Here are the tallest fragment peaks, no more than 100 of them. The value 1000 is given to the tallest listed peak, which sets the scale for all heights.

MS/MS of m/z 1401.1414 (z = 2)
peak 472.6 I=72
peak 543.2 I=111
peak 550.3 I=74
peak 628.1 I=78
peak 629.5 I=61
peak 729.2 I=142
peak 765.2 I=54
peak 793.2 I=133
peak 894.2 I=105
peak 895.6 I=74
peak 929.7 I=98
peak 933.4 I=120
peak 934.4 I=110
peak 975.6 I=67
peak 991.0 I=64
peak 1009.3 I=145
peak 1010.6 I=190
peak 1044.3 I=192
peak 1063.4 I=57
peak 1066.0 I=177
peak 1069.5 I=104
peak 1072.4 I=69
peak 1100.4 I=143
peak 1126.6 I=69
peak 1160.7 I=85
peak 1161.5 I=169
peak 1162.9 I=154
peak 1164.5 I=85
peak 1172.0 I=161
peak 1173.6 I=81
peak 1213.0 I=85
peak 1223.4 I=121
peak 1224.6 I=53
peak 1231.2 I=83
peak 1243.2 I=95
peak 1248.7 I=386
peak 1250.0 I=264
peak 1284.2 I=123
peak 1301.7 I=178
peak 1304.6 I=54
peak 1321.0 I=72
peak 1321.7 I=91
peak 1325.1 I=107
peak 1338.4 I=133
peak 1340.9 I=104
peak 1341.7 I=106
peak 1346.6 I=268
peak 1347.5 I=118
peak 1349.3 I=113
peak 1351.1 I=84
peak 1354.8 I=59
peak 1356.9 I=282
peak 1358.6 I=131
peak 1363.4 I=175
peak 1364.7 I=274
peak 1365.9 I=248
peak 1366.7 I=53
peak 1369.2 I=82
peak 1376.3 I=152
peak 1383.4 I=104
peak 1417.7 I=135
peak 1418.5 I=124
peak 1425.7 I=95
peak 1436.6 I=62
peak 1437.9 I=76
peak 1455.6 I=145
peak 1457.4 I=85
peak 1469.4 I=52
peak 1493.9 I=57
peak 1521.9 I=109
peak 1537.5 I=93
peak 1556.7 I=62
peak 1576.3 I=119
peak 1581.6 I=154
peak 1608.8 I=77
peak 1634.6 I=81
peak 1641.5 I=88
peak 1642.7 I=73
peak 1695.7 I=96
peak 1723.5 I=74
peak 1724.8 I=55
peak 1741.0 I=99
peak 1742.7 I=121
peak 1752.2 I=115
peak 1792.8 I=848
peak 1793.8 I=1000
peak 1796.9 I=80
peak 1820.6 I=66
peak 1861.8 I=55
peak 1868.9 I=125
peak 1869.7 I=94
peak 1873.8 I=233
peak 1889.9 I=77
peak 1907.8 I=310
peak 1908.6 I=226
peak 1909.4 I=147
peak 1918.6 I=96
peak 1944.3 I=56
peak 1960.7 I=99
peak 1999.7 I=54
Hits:
1. SDGSIWFTDPDYAWVQGFGAEPEVK, 99%
Chemical formula: C130H177N29O41
Calculated monoisotopic mass: 2800.2657 Da
Backbone bonds with an ion: 9 of 24
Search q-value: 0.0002
Protein match: SMP-30/Gluconolactonase/LRE-like region domain-containing protein (KP509_20G049800, A0A8T2SF65)
Location: 160-184
Species: Ceratopteris richardii
Fragment ions: 1793.8 = y16+i; 1792.8 = y16; 1907.8 = y17; 1346.6 = y12; 1455.6 = b13; 1009.3 = b9; 729.2 = y7; 1417.7 = y13; 793.2 = b7; 933.4 = y9; 1347.5 = y12+i; 894.2 = b8; 1695.7 = y15; 1641.5 = b14; 628.1 = b6-H2O; 1889.9 = y17-H2O; 765.2 = a7

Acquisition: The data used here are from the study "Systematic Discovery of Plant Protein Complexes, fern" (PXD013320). The sample was taken from Ceratopteris richardii. The sample: run type: fraction series; material: frond extract; extract: native extract, size exclusion chromatography. Digestion of the proteins employed trypsin. MS/MS acquired on Orbitrap Fusion. Fragment tolerance: 0.5 m/z.